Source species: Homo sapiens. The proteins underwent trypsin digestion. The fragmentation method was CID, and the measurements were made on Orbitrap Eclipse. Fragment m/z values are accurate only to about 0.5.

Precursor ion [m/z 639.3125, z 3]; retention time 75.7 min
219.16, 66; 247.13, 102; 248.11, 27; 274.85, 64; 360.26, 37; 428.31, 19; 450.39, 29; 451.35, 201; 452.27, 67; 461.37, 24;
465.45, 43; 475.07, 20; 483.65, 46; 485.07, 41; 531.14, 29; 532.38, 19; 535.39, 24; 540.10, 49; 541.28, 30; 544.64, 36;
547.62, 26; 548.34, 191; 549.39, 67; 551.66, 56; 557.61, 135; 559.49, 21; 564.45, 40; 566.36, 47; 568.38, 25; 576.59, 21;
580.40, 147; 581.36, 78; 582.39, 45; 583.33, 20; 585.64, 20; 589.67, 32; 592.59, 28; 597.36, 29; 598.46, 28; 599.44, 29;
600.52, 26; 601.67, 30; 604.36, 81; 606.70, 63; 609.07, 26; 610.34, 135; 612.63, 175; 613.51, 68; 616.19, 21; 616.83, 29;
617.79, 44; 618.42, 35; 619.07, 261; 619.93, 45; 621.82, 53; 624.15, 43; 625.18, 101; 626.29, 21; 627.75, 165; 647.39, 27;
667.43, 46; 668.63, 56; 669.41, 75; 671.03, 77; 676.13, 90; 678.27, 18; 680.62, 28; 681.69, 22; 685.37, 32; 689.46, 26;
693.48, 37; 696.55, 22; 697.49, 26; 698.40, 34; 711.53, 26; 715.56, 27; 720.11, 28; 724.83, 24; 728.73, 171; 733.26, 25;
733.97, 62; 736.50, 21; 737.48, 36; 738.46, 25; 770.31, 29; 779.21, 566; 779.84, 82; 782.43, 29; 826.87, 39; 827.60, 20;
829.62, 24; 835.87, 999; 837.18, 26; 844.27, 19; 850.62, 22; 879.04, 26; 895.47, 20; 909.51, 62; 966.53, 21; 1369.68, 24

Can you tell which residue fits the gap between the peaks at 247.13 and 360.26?
Gap: 113.13 | Match: leucine or isoleucine (L/I) | Residue mass: 113.08

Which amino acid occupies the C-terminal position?
K, lysine.

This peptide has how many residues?
The peptide has 13 residues.

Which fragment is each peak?
451.35 y1, 548.34 y2, 728.73 y9^2, 779.21 y10^2, 835.87 y11^2, 557.61 y11^3, 247.13 b2, 360.26 b3, 461.37 b4, 619.07 b10^2, 604.36 y7-18^2, 610.34 b10-18^2, 219.16 a2, 452.27 y1 iso1, 549.39 y2 iso1

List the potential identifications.
VFITDDFHDM[+15.9949]MPK[+304.2071]
Certainty: 85%
Close rivals: VFITDDFHDMM[+15.9949]PK[+304.2071] (15%)
The peaks do not settle the modification site.